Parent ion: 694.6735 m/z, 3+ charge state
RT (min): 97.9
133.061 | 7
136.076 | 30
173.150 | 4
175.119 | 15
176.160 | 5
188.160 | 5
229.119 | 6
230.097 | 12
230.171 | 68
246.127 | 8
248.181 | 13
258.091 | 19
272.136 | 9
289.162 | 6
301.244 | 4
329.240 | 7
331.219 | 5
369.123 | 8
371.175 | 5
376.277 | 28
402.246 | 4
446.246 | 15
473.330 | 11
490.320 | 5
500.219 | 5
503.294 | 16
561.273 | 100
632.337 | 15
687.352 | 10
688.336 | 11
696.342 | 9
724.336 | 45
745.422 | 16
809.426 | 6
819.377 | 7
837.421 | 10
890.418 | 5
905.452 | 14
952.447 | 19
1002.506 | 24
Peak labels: 561.273 b3; 230.171 intact tag; 724.336 b4; 136.076 immonium Y; 1002.506 y8; 952.447 b6; 258.091 int. PC[Carbamidomethyl]; 503.294 y4; 745.422 y6; 175.119 y1; 632.337 y5; 446.246 b2; 905.452 y7; 230.097 int. PC[Carbamidomethyl]-CO; 837.421 b5; 696.342 a4; 272.136 y2-NH3; 809.426 a5; 229.119 int. LD; 289.162 y2; 331.219 b1; 500.219 int. PC[Carbamidomethyl]LE; 371.175 int. PC[Carbamidomethyl]L; 402.246 y3
ID: [TMT6plex]-TDDYLDQPC[Carbamidomethyl]LETINR
Match probability: 99%
Mods: a TMT 6/10/11-plex tag on the N-terminus and carbamidomethylation on C9 | Molecular formula: C85[13C]4H141N22[15N]O32S | Share of listed intensity explained: 77% | Bond coverage: 14 of 14 | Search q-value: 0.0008 | Order not shown by the fragments: none

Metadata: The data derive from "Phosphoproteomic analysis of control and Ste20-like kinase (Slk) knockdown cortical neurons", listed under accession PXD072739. Sample origin: Mus musculus. The sample: material: cultured cortical neurons; time: 14-15 days in vitro; medium: Basal Medium Eagle with B-27, FBS, glucose, L-glutamine; extract: phosphopeptide enrichment; mixed conditions: control vector (channels 126-128C) and Slk knockdown shRNA (channels 129N-131). Digestion protease: trypsin. Tandem mass spectra were obtained on Q Exactive by means of HCD fragmentation.